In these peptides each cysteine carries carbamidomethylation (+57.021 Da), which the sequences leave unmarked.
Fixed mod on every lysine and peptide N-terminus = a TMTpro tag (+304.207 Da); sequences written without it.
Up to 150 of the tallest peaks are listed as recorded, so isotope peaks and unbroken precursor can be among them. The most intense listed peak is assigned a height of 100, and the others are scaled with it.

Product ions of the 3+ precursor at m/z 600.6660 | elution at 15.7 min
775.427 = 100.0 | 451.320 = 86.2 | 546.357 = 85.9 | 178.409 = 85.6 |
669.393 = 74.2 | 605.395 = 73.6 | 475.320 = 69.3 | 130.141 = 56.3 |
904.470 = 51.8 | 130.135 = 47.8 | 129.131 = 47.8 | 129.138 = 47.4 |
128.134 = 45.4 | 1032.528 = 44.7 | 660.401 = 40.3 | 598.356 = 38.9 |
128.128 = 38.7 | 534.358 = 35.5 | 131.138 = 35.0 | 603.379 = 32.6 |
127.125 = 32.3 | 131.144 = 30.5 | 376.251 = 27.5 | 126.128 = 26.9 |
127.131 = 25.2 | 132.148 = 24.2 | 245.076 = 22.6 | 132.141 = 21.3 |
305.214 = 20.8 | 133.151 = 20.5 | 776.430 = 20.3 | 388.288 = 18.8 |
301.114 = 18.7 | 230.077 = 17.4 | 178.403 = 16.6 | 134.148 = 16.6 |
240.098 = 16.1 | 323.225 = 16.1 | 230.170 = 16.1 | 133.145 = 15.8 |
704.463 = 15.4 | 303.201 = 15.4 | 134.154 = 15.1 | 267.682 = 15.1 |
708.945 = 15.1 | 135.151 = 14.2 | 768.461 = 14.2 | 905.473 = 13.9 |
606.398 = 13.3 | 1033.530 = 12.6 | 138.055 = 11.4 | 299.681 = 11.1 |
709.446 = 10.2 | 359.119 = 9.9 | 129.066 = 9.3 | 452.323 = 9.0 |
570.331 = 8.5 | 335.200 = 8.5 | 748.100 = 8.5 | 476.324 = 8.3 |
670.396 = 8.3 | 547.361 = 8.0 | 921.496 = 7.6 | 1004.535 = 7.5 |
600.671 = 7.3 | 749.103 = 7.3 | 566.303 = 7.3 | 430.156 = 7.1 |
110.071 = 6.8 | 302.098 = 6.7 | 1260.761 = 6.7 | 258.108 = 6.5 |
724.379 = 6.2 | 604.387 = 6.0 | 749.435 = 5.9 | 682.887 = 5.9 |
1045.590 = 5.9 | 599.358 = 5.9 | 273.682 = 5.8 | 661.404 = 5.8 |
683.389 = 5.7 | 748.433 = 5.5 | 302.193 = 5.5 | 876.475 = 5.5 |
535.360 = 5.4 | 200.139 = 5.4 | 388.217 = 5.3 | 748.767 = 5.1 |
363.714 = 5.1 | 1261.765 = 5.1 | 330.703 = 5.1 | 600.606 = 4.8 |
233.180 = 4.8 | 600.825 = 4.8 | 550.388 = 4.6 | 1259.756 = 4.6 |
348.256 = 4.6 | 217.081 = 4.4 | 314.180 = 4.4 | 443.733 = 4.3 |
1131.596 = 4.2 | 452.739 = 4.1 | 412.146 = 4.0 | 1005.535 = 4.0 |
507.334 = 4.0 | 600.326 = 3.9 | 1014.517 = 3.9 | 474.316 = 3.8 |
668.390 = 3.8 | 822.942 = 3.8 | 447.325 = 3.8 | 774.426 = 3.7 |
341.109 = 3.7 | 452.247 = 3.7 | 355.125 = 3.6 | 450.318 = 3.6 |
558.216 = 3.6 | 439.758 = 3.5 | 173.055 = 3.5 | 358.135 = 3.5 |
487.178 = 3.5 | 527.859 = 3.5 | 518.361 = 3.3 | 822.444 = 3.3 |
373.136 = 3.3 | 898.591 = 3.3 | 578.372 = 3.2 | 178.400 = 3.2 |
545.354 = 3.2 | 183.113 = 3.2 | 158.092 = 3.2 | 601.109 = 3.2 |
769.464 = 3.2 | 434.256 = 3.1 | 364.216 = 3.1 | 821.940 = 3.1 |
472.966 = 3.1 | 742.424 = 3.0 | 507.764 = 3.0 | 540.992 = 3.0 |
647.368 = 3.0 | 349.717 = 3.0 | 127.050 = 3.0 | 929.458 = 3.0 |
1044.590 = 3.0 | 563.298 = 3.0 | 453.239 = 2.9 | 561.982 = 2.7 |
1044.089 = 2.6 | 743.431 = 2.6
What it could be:
- AVAGGDEQVAM[+15.9949]K - 0.99
Calculated mass: 1798.9744 Da; Error: +1.0 ppm; Bonds covered: 11 of 11; Species: Homo sapiens; Order not fixed by the main ion series: none
Fragment matches: y1 at 451.320, y2 at 598.356, y2++ at 299.681, y3 at 669.393, y3++ at 335.200, y4 at 768.461, b1 at 376.251, b2 at 475.320, b3 at 546.357, b4 at 603.379, b5 at 660.401, b6 at 775.427, b7 at 904.470, b8 at 1032.528, b9 at 1131.596, y2-CH4SO at 534.358, y2-CH4SO++ at 267.682, y3-CH4SO at 605.395, y3-CH4SO++ at 303.201, y4-CH4SO at 704.463, b8-H2O at 1014.517, a1 at 348.256, a2 at 447.325, a3 at 518.361, a7 at 876.475, a8 at 1004.535, internal AG at 129.066, internal GD at 173.055, internal DE-CO at 217.081, internal GGD at 230.077, internal EQ-H2O at 240.098, internal DE at 245.076, internal EQ at 258.108, internal AGGD at 301.114, internal GDE at 302.098, internal DEQ-H2O at 355.125, internal GGDE at 359.119, internal DEQ at 373.136, internal GDEQ at 430.156, intact tag at 305.214, reporter ion at 126.128, reporter ion at 127.125, reporter ion at 127.131, reporter ion at 128.128, reporter ion at 128.134, reporter ion at 129.131, reporter ion at 129.138, reporter ion at 130.135, reporter ion at 130.141, reporter ion at 131.138, reporter ion at 131.144, reporter ion at 132.141, reporter ion at 132.148, reporter ion at 133.145, reporter ion at 133.151, reporter ion at 134.148, reporter ion at 134.154, reporter ion at 135.151, y1 isotope at 452.323, b2 isotope at 476.324, y2-CH4SO isotope at 535.360, b3 isotope at 547.361, y2 isotope at 599.358, b4 isotope at 604.387, y3-CH4SO isotope at 606.398, b5 isotope at 661.404, y3 isotope at 670.396, y4 isotope at 769.464, b6 isotope at 776.430, b7 isotope at 905.473, a8 isotope at 1005.535, b8 isotope at 1033.530

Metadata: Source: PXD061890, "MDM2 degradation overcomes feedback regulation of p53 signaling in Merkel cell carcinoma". The biological material was derived from Homo sapiens. Enzyme: trypsin. MS2 spectra: HCD, acquired on Orbitrap Fusion Lumos.